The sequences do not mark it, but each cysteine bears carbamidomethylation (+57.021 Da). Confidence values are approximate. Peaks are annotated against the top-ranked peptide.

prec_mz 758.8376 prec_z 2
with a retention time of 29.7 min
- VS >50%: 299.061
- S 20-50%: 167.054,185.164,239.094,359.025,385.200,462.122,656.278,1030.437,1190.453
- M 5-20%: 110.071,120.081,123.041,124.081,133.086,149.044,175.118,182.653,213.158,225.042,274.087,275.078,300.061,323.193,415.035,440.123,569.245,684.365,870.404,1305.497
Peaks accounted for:
120.08 immonium F
175.12 y1
185.16 a2
213.16 b2
569.25 y4
656.28 y5
870.40 y7
1030.44 y8
Ranking: {"LVNCCLTSSFCR": 0.99}
Formula: C61H101N19O20S3
Calculated mass: 1515.6632 Da
Error: -1.7 ppm
Share of listed intensity explained: 24%
Species: Mus musculus
Residues the ladder does not order: L1-V2, N3-C4, L6-T7, S9-C11

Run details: Sample source (organism): Mus musculus. Protease for the digest: trypsin. Spectra were recorded on Q Exactive HF using HCD fragmentation.